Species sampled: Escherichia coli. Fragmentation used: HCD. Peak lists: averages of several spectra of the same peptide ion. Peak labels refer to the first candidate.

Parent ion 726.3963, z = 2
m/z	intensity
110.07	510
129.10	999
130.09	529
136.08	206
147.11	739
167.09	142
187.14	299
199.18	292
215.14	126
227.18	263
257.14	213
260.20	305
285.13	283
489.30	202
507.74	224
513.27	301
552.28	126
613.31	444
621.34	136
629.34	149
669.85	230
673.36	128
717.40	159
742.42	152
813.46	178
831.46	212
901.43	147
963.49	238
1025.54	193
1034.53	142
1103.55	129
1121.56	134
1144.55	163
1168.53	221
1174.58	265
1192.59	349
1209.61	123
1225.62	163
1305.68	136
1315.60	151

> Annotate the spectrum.
147.11  y1
260.20  y2
489.30  y5
831.46  y8
1025.54  y9
513.27  y9 2+
1225.62  y11
613.31  y11 2+
669.85  y12 2+
227.18  b2
621.34  b5
963.49  b8
1034.53  b9
1121.56  b10
1192.59  b11
1305.68  b12
129.10  y1-H2O
130.09  y1-NH3
1103.55  b10-H2O
552.28  b10-H2O 2+
1174.58  b11-H2O
199.18  a2
110.07  H immonium

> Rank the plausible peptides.
LLAEH(+57.02)NLDASAIK
P(correct): 99%

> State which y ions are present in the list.
y1, y2, y5, y8, y9, y11 and y12.

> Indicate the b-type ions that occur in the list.
b2, b5, b8, b9, b10, b11 and b12.